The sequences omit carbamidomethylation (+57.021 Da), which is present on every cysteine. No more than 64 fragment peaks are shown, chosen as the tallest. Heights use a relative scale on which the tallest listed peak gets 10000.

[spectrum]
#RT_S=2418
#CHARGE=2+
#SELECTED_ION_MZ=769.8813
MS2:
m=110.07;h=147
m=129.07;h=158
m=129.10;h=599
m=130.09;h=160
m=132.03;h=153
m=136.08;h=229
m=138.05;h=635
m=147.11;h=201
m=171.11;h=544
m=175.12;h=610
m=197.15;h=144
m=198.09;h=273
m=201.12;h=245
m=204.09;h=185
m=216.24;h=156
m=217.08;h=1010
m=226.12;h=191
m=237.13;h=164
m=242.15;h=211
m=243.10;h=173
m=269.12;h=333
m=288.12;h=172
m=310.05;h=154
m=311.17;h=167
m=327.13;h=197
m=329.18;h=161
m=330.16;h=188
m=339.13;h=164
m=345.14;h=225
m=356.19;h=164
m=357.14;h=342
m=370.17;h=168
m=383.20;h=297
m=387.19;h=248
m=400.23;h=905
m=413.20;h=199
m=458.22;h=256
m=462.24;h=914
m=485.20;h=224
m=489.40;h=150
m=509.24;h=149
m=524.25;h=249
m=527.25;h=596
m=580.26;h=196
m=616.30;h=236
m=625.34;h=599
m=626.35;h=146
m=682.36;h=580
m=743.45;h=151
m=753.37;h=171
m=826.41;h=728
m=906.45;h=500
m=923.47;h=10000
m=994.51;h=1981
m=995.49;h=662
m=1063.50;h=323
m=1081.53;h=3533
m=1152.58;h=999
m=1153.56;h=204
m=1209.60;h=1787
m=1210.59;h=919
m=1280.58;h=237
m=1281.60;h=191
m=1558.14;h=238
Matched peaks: 129.07 (int GA); 171.11 (int IG); 175.12 (y1); 217.08 (b2); 226.12 (int PQ); 242.15 (int IGA); 330.16 (b3); 370.17 (int SGPQ); 383.20 (y3-NH3); 387.19 (b4); 400.23 (y3); 458.22 (b5); 462.24 (y9 2+); 527.25 (b6-H2O); 616.30 (b7); 625.34 (y5); 682.36 (y6); 826.41 (y8); 906.45 (y9-NH3); 923.47 (y9); 994.51 (y10); 1081.53 (y11); 1152.58 (y12); 1209.60 (y13)
Ranking:
1. TDIGASAPGSGPQPQR	very high, 99%
Mods: none
Theoretical neutral mass: 1537.7485 Da
Cleavages seen: 11 of 15
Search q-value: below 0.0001
Species: Mytilus edulis

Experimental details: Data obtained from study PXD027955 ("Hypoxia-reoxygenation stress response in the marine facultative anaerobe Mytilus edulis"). organism=Mytilus edulis. Proteolytic enzyme: trypsin. Spectra from Q Exactive.